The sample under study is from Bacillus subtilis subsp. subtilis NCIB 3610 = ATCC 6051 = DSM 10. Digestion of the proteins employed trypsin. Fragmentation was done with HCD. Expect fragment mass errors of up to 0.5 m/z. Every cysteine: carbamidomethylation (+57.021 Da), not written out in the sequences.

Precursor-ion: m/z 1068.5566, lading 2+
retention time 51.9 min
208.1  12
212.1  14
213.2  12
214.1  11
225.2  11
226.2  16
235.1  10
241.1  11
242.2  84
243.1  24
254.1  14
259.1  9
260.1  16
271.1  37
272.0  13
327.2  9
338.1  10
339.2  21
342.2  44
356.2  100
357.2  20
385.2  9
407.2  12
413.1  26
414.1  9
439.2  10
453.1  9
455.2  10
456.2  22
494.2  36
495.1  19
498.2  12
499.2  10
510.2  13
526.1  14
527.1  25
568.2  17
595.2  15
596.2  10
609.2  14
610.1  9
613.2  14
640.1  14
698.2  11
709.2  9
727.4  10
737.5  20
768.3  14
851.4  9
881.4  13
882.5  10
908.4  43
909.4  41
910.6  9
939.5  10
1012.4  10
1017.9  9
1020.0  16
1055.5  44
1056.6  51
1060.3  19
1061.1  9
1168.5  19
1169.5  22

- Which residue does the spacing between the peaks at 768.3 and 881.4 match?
  The gap amounts to 113.1; the matching residue is leucine or isoleucine (L/I) at residue mass 113.1.

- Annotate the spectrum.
  356.2 b3, 242.2 b2, 1055.5 y9, 908.4 y8, 494.2 y4, 339.2 b3-NH3, 357.2 b3 isotope, 1168.5 y10, 568.2 b5, 260.1 y2, 768.3 b7, 609.2 y5, 881.4 b8, 407.2 y3, 338.1 b3-H2O, 851.4 y7

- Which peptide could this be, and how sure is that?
  LKNPDEALSLFGNQDSFLK
How sure: secure

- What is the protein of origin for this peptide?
  PhoH-like protein (phoH, P46343), residues 12 to 30.

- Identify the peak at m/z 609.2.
  The peak at m/z 609.2 is the ion y5, which here means the last 5 residues (DSFLK), charge 1+.

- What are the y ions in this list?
  y2, y3, y4, y5, y7, y8, y9 and y10.

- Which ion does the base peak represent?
  m/z 356.2 represents b3, namely the first 3 residues (LKN), charge 1+.